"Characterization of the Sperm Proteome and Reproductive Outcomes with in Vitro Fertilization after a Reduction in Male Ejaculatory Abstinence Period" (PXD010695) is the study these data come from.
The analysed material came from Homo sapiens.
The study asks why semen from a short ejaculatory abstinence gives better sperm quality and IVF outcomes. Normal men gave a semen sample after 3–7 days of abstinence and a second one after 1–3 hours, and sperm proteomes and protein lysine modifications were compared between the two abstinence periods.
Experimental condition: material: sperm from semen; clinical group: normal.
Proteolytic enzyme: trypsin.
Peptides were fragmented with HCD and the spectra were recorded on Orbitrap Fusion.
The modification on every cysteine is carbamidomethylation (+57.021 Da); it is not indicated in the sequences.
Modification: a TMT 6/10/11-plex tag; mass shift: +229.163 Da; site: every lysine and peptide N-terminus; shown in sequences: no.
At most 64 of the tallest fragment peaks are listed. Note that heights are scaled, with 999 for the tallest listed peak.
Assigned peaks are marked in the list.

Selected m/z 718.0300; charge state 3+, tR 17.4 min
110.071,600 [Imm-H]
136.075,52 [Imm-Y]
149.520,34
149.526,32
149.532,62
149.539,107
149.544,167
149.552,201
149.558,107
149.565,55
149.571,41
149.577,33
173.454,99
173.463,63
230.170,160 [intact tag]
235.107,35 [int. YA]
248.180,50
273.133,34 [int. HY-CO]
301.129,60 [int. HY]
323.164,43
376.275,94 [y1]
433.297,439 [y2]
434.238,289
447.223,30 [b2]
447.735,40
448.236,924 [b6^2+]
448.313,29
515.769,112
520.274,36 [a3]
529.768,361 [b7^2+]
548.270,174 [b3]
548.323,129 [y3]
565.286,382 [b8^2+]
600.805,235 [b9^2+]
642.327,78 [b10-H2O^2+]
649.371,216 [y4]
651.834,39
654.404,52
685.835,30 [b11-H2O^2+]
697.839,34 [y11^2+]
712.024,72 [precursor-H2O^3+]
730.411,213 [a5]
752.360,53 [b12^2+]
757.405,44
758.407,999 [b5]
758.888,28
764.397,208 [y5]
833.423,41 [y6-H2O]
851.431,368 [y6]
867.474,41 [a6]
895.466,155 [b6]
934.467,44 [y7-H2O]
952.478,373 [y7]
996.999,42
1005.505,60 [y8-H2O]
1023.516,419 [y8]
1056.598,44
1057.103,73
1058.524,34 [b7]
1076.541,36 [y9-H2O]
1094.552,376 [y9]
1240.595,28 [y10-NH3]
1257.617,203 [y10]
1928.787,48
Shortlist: {"GCTPLHYAATSDTDGK": "near certain, 99%"}
PTMs: only the fixed ones; Chemical formula: C86[13C]8H148N22[15N]2O31S; Intensity explained: 80%; Cleavages seen: 13 of 15; From protein: Serine/threonine-protein phosphatase 6 regulatory ankyrin repeat subunit A (ANKRD28, O15084); Order taken from the database: G1-C2, P4-L5